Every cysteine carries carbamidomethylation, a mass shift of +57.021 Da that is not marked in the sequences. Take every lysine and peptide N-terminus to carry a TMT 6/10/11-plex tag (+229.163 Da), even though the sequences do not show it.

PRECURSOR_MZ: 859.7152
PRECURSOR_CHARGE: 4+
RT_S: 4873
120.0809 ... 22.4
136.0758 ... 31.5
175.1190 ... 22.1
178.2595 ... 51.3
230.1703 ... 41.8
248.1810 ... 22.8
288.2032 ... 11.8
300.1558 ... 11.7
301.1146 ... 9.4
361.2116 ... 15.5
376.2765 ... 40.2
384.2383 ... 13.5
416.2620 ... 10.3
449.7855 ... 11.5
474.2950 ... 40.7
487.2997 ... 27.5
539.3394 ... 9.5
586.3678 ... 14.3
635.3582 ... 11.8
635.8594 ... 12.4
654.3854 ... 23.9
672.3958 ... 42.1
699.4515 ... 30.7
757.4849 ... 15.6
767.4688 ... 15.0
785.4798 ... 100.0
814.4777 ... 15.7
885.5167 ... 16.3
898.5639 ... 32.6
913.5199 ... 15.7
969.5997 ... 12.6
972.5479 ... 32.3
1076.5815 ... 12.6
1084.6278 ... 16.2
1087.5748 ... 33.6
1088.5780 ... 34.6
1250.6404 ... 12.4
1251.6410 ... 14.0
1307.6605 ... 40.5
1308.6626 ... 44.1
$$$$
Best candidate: LDELGGVYLQFEEGLETTALFVAATYK - 60%
Neutral mass: 3434.832 Da
Annotation: imm. F 120.0809; imm. Y 136.0758; tag ion 230.1703; y1 376.2765; y2 539.3394; b7 913.5199; b8 1076.5815
Likely co-fragmented peptide: MLPTIIADNAGYDSADLVAQLR/3 at m/z 859.46, with y1 175.1190; y2 288.2032; y3 416.2620; b2 474.2950; y4 487.2997; y5 586.3678; b4 672.3958; y6 699.4515; b5 785.4798; y7 814.4777; y8 885.5167; b6 898.5639; b7 969.5997; y9 972.5479; b8 1084.6278; y10 1087.5748; y11 1250.6404; y12 1307.6605

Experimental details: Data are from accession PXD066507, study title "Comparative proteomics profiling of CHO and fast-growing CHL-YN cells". Taxonomy: Cricetulus griseus. Recorded for this sample: tmt channels: CHO-K1-IgG cells, CHL-YN-IgG cells, lung tissue (triplicates); fraction: 12. Cleavage enzyme: trypsin. Spectra from Orbitrap Fusion Lumos, fragmentation method HCD.